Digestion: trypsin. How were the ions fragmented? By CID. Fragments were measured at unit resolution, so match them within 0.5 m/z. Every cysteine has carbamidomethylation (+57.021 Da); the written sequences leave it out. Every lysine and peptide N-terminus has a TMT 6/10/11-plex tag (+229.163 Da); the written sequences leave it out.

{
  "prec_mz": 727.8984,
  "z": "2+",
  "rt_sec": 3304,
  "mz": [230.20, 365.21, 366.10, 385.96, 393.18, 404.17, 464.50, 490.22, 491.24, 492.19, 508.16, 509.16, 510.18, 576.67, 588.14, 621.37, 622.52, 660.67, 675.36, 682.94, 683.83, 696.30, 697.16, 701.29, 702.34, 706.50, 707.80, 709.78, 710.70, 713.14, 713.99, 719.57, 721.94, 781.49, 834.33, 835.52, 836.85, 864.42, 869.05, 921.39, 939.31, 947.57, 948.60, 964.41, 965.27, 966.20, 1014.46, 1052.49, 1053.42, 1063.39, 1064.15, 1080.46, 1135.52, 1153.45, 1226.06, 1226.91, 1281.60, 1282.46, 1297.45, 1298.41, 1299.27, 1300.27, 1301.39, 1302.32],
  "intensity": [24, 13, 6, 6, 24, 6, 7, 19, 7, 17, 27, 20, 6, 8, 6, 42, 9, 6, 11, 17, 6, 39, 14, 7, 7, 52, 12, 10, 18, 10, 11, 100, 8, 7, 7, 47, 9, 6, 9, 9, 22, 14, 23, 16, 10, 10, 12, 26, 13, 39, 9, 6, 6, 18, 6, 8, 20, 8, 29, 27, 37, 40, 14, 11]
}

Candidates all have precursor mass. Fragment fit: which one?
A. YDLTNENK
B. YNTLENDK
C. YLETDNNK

YDLTNENK, labeled A. Series b and y, matched ions: 9 for A, 4 for B and 4 for C.

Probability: 95%
What each peak is: a1 = 365.21; b1 = 393.18; y2 or b2-18 = 490.22; b2 = 508.16; b3 = 621.37; b3 13C = 622.52; y5 = 834.33; y6 = 947.57